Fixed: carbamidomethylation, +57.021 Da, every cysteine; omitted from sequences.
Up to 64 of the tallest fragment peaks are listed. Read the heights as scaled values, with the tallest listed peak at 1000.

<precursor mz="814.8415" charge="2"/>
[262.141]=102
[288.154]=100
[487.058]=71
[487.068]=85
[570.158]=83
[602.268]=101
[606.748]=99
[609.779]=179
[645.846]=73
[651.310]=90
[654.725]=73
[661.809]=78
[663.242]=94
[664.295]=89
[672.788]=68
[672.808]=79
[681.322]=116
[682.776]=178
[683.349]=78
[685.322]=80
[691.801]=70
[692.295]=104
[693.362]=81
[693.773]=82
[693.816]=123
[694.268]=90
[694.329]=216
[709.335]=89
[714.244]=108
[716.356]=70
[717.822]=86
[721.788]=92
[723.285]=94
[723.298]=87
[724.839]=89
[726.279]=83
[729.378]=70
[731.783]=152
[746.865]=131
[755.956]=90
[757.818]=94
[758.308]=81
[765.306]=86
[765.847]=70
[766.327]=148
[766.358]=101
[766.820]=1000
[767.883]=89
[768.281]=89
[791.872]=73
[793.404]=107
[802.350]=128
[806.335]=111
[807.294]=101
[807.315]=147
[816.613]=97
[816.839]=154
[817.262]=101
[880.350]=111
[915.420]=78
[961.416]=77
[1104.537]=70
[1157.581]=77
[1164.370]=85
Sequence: SVTEQGAELS[Phospho]NEER
Posterior probability: 90%
Formula: C61H102N19O31P
Mass error: -2.6 ppm
Explained intensity: 13%
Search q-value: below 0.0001
Protein match: 14-3-3 protein zeta/delta (YWHAZ, P63104)
Organism: Homo sapiens
Precursor neutral mass: 1627.668 Da
Peak assignments: 288.15 is b3, 602.27 is b6, 606.75 is y10²⁺, 672.81 is y12-H3PO4²⁺, 714.24 is y5, 721.79 is y12²⁺, 765.85 is precursor-H3PO4²⁺, 802.35 is b8, 806.34 is precursor-NH3²⁺, 915.42 is b9

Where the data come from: The sample analysed here came from Homo sapiens. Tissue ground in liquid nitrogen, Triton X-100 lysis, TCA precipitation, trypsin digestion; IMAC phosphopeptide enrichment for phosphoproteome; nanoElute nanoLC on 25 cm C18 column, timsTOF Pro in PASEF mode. Proteins were cut into peptides with trypsin.